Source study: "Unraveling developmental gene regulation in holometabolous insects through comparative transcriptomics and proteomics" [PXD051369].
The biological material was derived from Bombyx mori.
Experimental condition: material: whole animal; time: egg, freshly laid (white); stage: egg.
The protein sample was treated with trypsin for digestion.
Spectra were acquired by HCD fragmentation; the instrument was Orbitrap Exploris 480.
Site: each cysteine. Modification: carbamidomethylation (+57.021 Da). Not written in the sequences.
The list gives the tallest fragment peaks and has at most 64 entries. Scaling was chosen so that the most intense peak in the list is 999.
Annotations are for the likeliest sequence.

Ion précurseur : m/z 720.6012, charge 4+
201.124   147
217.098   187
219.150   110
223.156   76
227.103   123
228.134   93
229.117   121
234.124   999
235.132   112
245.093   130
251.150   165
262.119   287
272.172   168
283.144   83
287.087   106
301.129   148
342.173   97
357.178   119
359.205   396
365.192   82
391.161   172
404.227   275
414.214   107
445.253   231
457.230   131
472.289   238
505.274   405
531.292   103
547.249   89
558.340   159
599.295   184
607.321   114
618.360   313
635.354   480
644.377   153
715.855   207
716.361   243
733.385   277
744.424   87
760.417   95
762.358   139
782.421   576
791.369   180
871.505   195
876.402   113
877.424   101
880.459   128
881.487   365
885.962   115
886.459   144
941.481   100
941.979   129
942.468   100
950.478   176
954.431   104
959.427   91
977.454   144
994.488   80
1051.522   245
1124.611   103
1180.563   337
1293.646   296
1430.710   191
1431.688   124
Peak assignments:
228.134 y4-NH3^2
301.129 b2
342.173 y3-NH3
359.205 y3
365.192 int HLN
414.214 b3
472.289 y4
599.295 b5
635.354 y5
762.358 b6
782.421 y6
876.402 b7
881.487 y7
977.454 b8
1124.611 y10
Best candidate: YHLNAYNTPEFGNYASGVVFYLPSR
Confidence in the match: very strong, 99%
Alternative assignments: nothing close
Formula: C135H187N33O38
Monoisotopic mass: 2878.3715 Da
Mass error: +1.5 ppm
Explained intensity: 27%
Cleavages seen: 12 of 24
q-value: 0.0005
Likely also present: NFELNIHLEGNFDLTGATR, 3+, precursor 721.03. Ions: b2 262.119, b3 391.161, y4 404.227, y5 505.274, y6 618.360, y7 733.385, y8 880.459, y10 1051.522, y11 1180.563, y12 1293.646, y13 1430.710